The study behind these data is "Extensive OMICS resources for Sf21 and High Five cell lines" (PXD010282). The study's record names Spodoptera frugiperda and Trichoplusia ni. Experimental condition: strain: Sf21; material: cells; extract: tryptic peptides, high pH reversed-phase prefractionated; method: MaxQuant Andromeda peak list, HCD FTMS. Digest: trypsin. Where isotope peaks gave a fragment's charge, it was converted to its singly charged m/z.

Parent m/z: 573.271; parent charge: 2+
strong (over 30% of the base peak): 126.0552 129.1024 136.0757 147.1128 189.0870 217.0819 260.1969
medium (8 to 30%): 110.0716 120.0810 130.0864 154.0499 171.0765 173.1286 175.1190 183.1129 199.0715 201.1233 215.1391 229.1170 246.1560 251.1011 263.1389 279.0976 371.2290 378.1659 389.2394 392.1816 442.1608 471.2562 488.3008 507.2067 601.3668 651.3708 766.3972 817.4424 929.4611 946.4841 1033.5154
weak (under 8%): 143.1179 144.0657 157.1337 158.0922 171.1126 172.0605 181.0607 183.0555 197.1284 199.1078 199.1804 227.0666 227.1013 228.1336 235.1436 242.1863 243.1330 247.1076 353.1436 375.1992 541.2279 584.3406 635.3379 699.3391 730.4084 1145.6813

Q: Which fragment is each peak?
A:
147.1128,y1
260.1969,y2
389.2394,y3
651.3708,y5
766.3972,y6
929.4611,y7
217.0819,b2
129.1024,y1-18
130.0864,y1-17
242.1863,y2-18
371.2290,y3-18
199.0715,b2-18
189.0870,a2
201.1233,int. VE-28
215.1391,int. EL-28
229.1170,int. VE
235.1436,int. YV-28
243.1330,int. EL
251.1011,int. YD-28
263.1389,int. YV
279.0976,int. YD
378.1659,int. DYV
392.1816,int. YVE
442.1608,int. YDY
507.2067,int. DYVE
541.2279,int. YDYV
136.0757,immonium Y

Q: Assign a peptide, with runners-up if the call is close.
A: SEYDYVELK
Certainty: secure
Lower-ranked matches: none close

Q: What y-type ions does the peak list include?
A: y1, y2, y3, y5, y6 and y7.

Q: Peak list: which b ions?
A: b2.